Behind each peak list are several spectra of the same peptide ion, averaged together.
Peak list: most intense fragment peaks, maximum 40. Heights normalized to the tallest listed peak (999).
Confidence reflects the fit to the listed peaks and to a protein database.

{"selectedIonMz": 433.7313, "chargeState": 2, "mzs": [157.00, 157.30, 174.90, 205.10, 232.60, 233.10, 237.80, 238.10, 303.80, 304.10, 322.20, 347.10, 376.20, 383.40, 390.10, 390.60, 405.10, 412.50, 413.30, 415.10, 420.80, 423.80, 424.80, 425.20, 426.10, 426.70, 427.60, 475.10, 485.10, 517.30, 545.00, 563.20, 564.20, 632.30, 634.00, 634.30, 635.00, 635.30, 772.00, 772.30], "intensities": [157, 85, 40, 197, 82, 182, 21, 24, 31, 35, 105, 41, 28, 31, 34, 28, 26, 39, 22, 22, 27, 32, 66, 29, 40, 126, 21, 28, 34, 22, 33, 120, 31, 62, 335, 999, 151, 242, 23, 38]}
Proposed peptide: TMAQLFR [0.95]
Elemental formula: C38H63N11O10S | Monoisotopic mass: 865.4480 Da | Organism: Escherichia coli
Peak labels:
157.00 y1-H2O
174.90 y1
205.10 a2
233.10 b2
322.20 y2
415.10 b4-NH3
563.20 y4
564.20 y4 isotope
634.30 y5

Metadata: Organism(s): Escherichia coli. Fragmentation type: CID. The fragment scans are low resolution (about ±0.5 m/z).